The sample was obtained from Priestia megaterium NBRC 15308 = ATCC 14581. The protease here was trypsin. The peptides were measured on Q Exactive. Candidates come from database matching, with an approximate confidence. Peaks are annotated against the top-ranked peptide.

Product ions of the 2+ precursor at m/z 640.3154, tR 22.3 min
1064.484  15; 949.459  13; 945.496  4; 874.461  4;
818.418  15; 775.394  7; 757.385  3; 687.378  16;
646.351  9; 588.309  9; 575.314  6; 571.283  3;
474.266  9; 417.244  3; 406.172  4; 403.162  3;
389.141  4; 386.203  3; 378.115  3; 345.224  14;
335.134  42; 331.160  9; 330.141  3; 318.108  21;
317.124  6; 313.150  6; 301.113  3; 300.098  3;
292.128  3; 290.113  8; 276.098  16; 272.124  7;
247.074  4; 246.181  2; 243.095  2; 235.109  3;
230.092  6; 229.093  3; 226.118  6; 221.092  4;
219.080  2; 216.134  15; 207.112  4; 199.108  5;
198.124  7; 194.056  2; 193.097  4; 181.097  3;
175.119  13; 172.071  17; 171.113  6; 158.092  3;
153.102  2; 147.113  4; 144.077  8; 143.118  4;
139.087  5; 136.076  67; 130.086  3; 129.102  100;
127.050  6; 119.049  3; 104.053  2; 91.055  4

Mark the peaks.
147.113 is y1 +K; 246.181 is y2 +V; 417.244 is y4 +GN; 474.266 is y5 +G; 575.314 is y6 +T; 646.351 is y7 +A; 775.394 is y8 +E; 874.461 is y9 +V; 945.496 is y10 +A; 172.071 is b2 +NG; 335.134 is b3 +Y; 406.172 is b4 +A; 129.102 is y1-H2O; 130.086 is y1-NH3; 757.385 is y8-H2O; 317.124 is b3-H2O; 318.108 is b3-NH3; 389.141 is b4-NH3; 144.077 is a2; 229.093 is int GGN; 292.128 is int GYA; 330.141 is int TGGN; 136.076 is Y immonium

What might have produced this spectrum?
NGYAVEATGGNVK
Confidence: 99%